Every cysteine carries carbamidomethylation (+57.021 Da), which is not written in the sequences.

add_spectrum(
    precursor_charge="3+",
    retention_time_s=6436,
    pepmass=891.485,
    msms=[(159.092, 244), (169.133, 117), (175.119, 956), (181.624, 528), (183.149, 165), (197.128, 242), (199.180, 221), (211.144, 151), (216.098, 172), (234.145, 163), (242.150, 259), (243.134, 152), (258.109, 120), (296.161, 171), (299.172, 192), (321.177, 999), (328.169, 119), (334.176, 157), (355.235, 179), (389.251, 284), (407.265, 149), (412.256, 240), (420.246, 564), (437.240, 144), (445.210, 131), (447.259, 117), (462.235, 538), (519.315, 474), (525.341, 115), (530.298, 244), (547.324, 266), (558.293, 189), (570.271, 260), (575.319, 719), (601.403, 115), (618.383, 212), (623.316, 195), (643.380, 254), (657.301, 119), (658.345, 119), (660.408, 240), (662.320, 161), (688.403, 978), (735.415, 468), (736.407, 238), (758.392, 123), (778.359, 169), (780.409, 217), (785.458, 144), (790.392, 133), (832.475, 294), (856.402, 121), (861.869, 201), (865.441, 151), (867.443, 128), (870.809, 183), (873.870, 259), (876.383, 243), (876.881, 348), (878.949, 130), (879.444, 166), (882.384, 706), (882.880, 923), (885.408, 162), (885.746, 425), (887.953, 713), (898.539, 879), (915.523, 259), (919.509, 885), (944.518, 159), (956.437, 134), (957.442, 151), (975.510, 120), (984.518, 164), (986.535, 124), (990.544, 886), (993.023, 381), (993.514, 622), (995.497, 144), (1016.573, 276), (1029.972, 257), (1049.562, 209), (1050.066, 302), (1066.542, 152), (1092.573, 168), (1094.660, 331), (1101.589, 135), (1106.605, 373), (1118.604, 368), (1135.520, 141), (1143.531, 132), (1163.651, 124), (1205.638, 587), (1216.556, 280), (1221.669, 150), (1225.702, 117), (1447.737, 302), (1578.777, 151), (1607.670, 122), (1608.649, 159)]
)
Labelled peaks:
169.133  internal PV-CO
183.149  internal LP-CO
197.128  internal PV
211.144  internal LP
216.098  internal QS
234.145  y2+
242.150  internal IQ
299.172  internal GIQ
321.177  y3+
328.169  internal PVM
334.176  b3+
355.235  internal IQI
407.265  internal PLPV
412.256  internal GIQI
420.246  y4+
445.210  b4-NH3+
462.235  b4+
519.315  y5+
547.324  a5+
558.293  b5-NH3+
570.271  internal PVMGGQ
575.319  b5+
618.383  y6+
658.345  y13-H2O++
660.408  a6+
688.403  b6+
785.458  b7+
832.475  y8+
878.949  y18-H2O++
879.444  y18-NH3++
887.953  y18++
898.539  b8+
919.509  y9+
984.518  y20-NH3++
990.544  y10+
993.023  y20++
1049.562  y21++
1050.066  y21++ iso1
1094.660  b10+
1118.604  y11+
1205.638  y12+
1225.702  b11+
1447.737  y15+
1578.777  y16+
Best candidate: YGIQILPLPVMGGQSQASDVVVVSSK
Confidence: 99%
Lower-ranked matches: -
Elemental formula: C119H198N30O37S | Calculated monoisotopic mass: 2671.4255 Da | Intensity explained: 53% | Bond coverage: 18 of 25 | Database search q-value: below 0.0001 | From protein: Endoplasmic reticulum lectin (H671_1g1553, A0A061IMM8) | Taxon: Cricetulus griseus | Observed mass: 2671.433 Da

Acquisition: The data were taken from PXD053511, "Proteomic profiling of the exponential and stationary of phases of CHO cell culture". The biological material was derived from Cricetulus griseus. The digest was prepared with trypsin. Tandem mass spectra were obtained on Orbitrap Eclipse by means of HCD fragmentation.